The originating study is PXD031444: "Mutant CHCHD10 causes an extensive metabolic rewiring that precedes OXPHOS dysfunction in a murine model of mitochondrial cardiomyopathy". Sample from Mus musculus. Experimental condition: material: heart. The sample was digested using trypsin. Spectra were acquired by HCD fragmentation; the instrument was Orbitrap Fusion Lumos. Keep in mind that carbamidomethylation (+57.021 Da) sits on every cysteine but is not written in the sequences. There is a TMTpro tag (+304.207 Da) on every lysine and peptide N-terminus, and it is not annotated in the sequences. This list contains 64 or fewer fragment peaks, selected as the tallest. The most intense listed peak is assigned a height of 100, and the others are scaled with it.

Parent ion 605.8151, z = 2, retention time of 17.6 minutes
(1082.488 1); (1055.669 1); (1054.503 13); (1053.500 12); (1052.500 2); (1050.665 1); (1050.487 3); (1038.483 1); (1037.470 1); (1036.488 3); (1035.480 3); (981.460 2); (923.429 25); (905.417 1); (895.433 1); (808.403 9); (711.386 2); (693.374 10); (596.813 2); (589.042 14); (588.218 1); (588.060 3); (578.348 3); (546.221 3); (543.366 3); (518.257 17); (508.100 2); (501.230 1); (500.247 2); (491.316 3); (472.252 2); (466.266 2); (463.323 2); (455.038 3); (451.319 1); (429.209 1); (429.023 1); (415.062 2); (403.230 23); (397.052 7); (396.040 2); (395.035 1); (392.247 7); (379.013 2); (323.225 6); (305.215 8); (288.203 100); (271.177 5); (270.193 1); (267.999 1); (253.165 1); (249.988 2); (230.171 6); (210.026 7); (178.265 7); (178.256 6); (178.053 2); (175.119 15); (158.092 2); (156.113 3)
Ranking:
- SVSDN(deam)DIR: firm
Molecular formula: C43[13C]7H84N12[15N]2O20
Calculated mass: 1209.6162 Da
Mass error: -0.4 ppm
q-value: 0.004
Neutral mass: 1209.616 Da
Interpreted peaks: y1-NH3 = 158.092, y1 = 175.119, y2-H2O = 270.193, y2-NH3 = 271.177, y2 = 288.203, intact tag = 305.215, b1 = 392.247, y3 = 403.230, a2 = 463.323, b2 = 491.316, y4-H2O = 500.247, y4-NH3 = 501.230, y4 = 518.257, b3 = 578.348, parent-H2O²⁺ = 596.813, b4 = 693.374, b5 = 808.403, a6 = 895.433, b6-H2O = 905.417, b6 = 923.429